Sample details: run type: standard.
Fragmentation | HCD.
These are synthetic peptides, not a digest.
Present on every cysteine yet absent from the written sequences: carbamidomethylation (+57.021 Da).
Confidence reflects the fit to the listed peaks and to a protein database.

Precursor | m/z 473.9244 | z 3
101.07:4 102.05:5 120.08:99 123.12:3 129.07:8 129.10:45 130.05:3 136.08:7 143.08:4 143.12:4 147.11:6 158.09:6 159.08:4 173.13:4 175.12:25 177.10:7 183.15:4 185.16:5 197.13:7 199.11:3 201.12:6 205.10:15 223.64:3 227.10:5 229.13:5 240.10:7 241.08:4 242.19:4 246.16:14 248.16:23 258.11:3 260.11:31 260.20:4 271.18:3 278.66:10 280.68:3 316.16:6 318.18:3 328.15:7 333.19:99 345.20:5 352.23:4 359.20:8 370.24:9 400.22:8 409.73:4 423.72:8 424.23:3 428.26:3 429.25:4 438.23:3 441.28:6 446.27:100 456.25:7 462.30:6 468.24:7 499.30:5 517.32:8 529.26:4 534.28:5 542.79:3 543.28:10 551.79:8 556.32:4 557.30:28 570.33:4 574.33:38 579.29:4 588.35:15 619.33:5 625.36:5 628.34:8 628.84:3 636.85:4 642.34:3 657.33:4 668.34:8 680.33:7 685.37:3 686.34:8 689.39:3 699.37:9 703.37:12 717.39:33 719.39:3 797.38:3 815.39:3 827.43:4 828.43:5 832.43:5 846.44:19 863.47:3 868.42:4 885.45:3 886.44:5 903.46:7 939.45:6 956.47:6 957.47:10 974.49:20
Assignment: FGIKAAEEQLSAR (prob. 0.99)
PTMs: none; Calculated monoisotopic mass: 1418.7518 Da; Precursor mass error: -0.3 ppm; Explained intensity: 72%; Bond coverage: 12 of 12; Stretches of unproven order: none
Fragment annotation:
101.07	Q immonium
102.05	E immonium
120.08	F immonium
143.08	internal-AA
158.09	y1-NH3
159.08	internal-SA
173.13	internal-LS-CO
175.12	y1
177.10	a2
201.12	internal-LS
205.10	b2
223.64	b4^2
229.13	y2-NH3
240.10	internal-EQ-H2O
242.19	internal-IK
246.16	y2
258.11	internal-EQ
271.18	internal-KAA
278.66	y5-H2O^2
316.16	y3-NH3
318.18	b3
333.19	y3
359.20	b7^2
370.24	internal-GIKA
400.22	internal-KAAE
423.72	b8^2
428.26	b4-H2O
429.25	b4-NH3
446.27	b4
468.24	precursor-NH3^3
499.30	b5-H2O
517.32	b5
542.79	y10-H2O^2
543.28	y10-NH3^2
551.79	y10^2
556.32	y5-H2O
557.30	y5-NH3
574.33	y5
579.29	b11-NH3^2
588.35	b6
628.34	y12-NH3^2
636.85	y12^2
685.37	y6-H2O
686.34	y6-NH3
689.39	a7
703.37	y6
717.39	b7
815.39	y7-NH3
828.43	b8-H2O
832.43	y7
846.44	b8
885.45	y8-H2O
903.46	y8
956.47	b9-H2O
957.47	b9-NH3
974.49	b9